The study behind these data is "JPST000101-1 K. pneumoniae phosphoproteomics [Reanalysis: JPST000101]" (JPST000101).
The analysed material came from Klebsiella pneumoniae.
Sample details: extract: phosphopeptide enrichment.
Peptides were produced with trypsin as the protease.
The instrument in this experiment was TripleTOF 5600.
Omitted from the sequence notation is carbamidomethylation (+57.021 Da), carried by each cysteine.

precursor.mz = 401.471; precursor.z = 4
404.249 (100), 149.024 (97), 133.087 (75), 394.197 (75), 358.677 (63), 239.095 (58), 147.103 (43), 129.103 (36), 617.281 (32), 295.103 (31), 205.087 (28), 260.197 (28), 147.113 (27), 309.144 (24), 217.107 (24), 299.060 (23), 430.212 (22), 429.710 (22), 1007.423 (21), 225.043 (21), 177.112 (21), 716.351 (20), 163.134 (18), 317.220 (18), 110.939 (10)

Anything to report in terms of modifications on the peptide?
The answer is no.

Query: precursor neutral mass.
1601.855 Da; that is (m/z − 1.00728) times 4.

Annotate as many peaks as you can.
147.113 y1+ +K; 260.197 y2+ +L; 317.220 y3+ +G; 404.249 y4+ +S; 617.281 b6+; 309.144 b6++; 716.351 b7+ +V; 358.677 b7++; 394.197 b8++ +A; 429.710 b9++ +A; 129.103 a2+; 430.212 b9++ iso1

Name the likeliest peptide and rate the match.
#1 GVHEGHVAAEVISGLK	near certain, 99%

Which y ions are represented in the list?
y1, y2, y3 and y4.